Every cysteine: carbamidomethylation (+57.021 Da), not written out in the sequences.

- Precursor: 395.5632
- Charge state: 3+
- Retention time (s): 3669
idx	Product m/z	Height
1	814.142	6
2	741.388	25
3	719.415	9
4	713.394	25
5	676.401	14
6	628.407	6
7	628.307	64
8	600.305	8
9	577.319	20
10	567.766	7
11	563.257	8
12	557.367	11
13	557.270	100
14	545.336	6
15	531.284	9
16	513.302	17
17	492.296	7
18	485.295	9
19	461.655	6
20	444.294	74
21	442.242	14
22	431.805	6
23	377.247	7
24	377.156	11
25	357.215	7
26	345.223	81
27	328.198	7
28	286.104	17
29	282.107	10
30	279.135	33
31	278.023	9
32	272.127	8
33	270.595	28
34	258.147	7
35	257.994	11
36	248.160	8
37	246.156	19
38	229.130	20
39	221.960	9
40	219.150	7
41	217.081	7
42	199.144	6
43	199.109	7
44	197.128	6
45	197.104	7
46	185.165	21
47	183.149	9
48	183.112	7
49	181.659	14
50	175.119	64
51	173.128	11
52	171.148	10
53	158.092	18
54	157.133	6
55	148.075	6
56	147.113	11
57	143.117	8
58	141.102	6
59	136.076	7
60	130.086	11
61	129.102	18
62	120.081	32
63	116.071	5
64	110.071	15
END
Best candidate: GRLDDALVVAR [99%]
Modifications: none
Elemental formula: C50H89N17O16
Calculated monoisotopic mass: 1183.6673 Da
Error: +0.4 ppm
Explained intensity: 55%
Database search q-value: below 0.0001
Protein: Possible integral membrane protein (Rv1779c, O53930)
Residues: 176-186
Protein's organism: Mycobacterium tuberculosis
Precursor neutral mass: 1183.668 Da
Ions assigned: 557.270: b5, 345.223: y3, 444.294: y4, 628.307: b6, 175.119: y1, 279.135: b5^2, 713.394: a7, 741.388: b7, 229.130: y2-17, 246.156: y2, 158.092: y1-17, 442.242: b4, 557.367: y5, 171.148: internal VV-28, 328.198: y3-17, 197.104: b2-17, 628.407: y6, 199.144: internal VV

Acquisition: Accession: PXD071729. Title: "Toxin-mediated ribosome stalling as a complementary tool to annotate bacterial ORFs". The sample was sourced from Mycobacterium tuberculosis H37Rv. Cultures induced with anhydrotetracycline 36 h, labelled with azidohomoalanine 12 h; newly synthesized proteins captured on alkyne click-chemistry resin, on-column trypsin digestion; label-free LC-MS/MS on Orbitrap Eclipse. Cleaved with trypsin. Spectra were acquired on Orbitrap Eclipse.